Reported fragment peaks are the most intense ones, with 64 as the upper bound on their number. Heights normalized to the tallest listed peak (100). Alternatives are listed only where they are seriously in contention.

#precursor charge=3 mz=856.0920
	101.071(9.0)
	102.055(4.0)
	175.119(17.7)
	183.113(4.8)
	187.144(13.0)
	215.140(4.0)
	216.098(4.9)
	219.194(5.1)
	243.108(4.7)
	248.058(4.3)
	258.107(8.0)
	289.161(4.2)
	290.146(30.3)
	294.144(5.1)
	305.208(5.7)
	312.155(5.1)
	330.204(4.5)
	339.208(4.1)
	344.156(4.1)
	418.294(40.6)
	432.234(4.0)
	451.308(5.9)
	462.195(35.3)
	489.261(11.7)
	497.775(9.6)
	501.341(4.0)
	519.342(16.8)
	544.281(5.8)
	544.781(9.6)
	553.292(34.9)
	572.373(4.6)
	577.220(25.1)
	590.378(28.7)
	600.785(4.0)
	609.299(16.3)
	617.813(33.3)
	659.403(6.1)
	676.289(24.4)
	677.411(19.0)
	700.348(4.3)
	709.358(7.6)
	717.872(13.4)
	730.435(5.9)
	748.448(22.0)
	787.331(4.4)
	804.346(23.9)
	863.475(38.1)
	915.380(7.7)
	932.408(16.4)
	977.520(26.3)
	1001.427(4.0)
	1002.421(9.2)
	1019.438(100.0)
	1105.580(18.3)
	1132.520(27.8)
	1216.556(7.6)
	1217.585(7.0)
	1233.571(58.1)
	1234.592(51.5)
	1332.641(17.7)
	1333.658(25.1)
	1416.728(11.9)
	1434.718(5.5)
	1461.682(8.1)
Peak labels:
  101.071 imm Q
  102.055 imm E
  175.119 y1
  187.144 internal-TI-CO
  215.140 internal-TI
  216.098 internal-SQ
  243.108 internal-NQ
  258.107 internal-QE
  290.146 y2
  344.156 internal-SQQ
  418.294 b1
  462.195 y4
  519.342 b2
  572.373 b3-H2O
  577.220 y5
  590.378 b3
  659.403 b4-H2O
  676.289 y6
  677.411 b4
  730.435 b5-H2O
  748.448 b5
  804.346 y7
  863.475 b6
  915.380 y8-NH3
  932.408 y8
  977.520 b7
  1001.427 y9-H2O
  1002.421 y9-NH3
  1019.438 y9
  1105.580 b8
  1132.520 y10
  1216.556 y11-NH3
  1217.585 b9-NH3
  1233.571 y11
  1332.641 y12
  1416.728 b11-H2O
  1461.682 y13
Candidate: [iTRAQ8plex]-LTASADNQEVTISQQVDGDN[Deamidated]R (confident, 99%)
Modifications: an iTRAQ 8-plex tag on the N-terminus and deamidation on N20
Molecular formula: C97[13C]7H172N31[15N]O43
Calculated monoisotopic mass: 2565.2461 Da
Error: +3.1 ppm
Intensity explained: 71%
Bonds covered: 19 of 20
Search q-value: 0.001
Neutral mass: 2565.254 Da
Order not shown by the fragments: G18-D19

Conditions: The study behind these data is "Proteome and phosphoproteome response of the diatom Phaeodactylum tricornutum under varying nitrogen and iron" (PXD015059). Species of origin: Phaeodactylum tricornutum. Sample details: material: cells. The proteins were cleaved with trypsin. Data acquired on LTQ Orbitrap Velos.